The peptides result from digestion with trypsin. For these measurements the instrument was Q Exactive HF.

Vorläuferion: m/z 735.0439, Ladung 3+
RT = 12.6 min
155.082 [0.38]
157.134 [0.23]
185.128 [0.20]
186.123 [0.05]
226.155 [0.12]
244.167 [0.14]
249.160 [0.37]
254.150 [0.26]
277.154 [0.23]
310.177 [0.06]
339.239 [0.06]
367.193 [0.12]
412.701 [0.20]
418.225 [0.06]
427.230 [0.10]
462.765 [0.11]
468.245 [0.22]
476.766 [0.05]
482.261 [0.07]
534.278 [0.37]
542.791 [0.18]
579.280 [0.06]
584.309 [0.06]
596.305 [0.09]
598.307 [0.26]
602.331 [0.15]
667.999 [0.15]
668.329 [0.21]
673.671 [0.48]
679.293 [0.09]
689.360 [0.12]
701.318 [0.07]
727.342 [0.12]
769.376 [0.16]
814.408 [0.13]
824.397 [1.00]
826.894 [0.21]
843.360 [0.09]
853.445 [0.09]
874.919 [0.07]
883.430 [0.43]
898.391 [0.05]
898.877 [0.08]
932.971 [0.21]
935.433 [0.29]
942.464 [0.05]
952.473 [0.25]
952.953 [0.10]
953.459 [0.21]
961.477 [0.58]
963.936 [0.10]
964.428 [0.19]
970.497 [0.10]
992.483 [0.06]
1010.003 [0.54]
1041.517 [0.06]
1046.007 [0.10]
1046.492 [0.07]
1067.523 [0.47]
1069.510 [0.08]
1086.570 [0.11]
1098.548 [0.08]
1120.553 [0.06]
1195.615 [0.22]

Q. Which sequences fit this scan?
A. IAPGVIDRQSVDQPMQTGYK (99%)

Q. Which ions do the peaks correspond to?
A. {"y7": 824.397, "y17(2+)": 961.477, "y18(2+)": 1010.003, "y18(3+)": 673.671, "y15(2+)": 883.430, "int PG": 155.082, "y8-NH3": 935.433, "int PGV": 254.150, "a2": 157.134, "y4": 468.245, "y14(2+)": 826.894, "y17-NH3(2+)+i": 953.459, "y16(2+)": 932.971, "y7(2+)": 412.701, "b2": 185.128, "y13(2+)": 769.376, "y3": 367.193, "y6": 727.342, "y17-NH3(2+)": 952.953, "y5": 596.305, "y15-NH3(2+)": 874.919, "int PGVID": 482.261, "y2": 310.177, "y5-NH3": 579.280}